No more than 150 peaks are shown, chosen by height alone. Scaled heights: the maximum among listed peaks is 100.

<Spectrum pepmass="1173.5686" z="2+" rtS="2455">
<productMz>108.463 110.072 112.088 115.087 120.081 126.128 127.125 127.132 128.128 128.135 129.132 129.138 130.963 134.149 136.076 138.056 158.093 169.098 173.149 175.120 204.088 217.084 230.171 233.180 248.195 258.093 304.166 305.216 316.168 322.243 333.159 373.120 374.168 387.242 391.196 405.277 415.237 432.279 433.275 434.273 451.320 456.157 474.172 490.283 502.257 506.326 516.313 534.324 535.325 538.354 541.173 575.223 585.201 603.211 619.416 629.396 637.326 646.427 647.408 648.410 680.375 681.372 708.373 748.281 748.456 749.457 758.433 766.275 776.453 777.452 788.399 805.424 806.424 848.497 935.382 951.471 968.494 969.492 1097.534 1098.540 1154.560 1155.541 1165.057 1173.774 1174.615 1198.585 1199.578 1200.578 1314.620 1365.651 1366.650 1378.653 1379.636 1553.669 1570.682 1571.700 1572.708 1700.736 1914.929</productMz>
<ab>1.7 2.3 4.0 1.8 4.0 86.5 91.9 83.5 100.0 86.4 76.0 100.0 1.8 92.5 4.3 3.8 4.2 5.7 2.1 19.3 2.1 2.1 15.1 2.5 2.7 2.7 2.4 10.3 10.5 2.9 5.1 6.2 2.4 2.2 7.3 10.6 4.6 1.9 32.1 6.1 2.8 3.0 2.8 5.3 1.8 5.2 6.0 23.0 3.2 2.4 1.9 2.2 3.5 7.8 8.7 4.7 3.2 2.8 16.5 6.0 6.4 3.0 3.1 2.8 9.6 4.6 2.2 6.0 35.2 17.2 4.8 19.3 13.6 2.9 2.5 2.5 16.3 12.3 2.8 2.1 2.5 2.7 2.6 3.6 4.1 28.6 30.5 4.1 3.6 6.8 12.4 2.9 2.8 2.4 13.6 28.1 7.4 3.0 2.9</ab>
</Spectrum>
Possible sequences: {"(+304.21)-QTLEPC(+57.02)DTEYPAFVSER": 0.99}
Calculated monoisotopic mass: 2345.1170 Da; Matched intensity: 84%; Protein: Voltage-dependent calcium channel subunit alpha-2/delta-3 (Cacna2d3, Q9Z1L5); Location: 964-980; Organism: Mus musculus; Precursor neutral mass: 2345.123 Da; Order taken from the database: P5-D7, F13-V14
Annotated peaks: 112.088 [immonium R-NH3]; 120.081 [immonium F]; 126.128 [tag reporter]; 127.125 [tag reporter]; 127.132 [tag reporter]; 128.128 [tag reporter]; 128.135 [tag reporter]; 129.132 [tag reporter]; 129.138 [tag reporter]; 134.149 [tag reporter]; 136.076 [immonium Y]; 158.093 [y1-NH3]; 169.098 [internal-PA]; 175.120 [y1]; 217.084 [internal-DT]; 258.093 [internal-PC(+57.02)]; 304.166 [y2]; 305.216 [whole tag]; 316.168 [internal-PAF]; 373.120 [internal-PC(+57.02)D]; 374.168 [y3-NH3]; 391.196 [y3]; 405.277 [a1]; 415.237 [internal-PAFV]; 433.275 [b1]; 506.326 [a2]; 516.313 [b2-H2O]; 534.324 [b2]; 535.325 [b2 isotope]; 603.211 [internal-PC(+57.02)DTE]; 619.416 [a3]; 629.396 [b3-H2O]; 637.326 [y5]; 647.408 [b3]; 648.410 [b3 isotope]; 708.373 [y6]; 748.456 [a4]; 749.457 [a4 isotope]; 758.433 [b4-H2O]; 766.275 [internal-PC(+57.02)DTEY]; 776.453 [b4]; 777.452 [b4 isotope]; 788.399 [y7-NH3]; 805.424 [y7]; 806.424 [y7 isotope]; 951.471 [y8-NH3]; 968.494 [y8]; 969.492 [y8 isotope]; 1097.534 [y9]; 1098.540 [y9 isotope]; 1165.057 [precursor-NH3 2+]; 1198.585 [y10]; 1378.653 [b9]; 1553.669 [y13-NH3]; 1570.682 [y13]

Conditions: The sample originates from Mus musculus. Conditions of this sample: material: medial prefrontal cortex. The proteins had been digested by trypsin. The spectra were recorded on Orbitrap Fusion Lumos.